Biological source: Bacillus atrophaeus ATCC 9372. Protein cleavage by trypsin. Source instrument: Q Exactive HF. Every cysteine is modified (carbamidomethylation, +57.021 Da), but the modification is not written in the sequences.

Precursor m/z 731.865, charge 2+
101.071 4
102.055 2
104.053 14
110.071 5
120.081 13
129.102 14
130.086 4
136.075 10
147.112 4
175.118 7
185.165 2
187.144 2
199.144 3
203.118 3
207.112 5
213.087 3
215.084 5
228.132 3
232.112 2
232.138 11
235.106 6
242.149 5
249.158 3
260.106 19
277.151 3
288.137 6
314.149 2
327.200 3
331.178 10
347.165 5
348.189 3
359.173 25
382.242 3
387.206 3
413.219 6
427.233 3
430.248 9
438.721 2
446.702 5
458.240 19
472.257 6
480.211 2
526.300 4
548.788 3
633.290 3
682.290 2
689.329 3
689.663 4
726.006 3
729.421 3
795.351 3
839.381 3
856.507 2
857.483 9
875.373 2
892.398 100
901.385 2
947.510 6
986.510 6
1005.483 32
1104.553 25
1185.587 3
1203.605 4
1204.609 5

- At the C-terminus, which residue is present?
  Arginine (R).

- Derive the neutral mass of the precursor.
  1461.715 Da, where the mass equals 2 times (m/z − 1.00728).

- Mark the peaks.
    892.398 y7
  1005.483 y8
  1104.553 y9
  359.173 b4
  260.106 b3
  458.240 b5
  104.053 immonium M
  331.178 a4
  430.248 a5
  175.118 y1
  288.137 internal-GMV
  446.702 y7^2+
  101.071 a2
  387.206 internal-GMVV
  199.144 internal-VV
  795.351 y6
  875.373 y7-17
  102.055 immonium E
  232.112 a3

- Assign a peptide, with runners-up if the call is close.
    AGMVVIPCSEMLR | almost certain

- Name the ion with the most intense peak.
  The signal at m/z 892.398 corresponds to y7, namely the last 7 residues (PCSEMLR), charge 1+.

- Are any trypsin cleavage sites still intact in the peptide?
  None present.

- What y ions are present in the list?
  y1, y6, y7, y8 and y9.

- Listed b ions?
  b3, b4 and b5.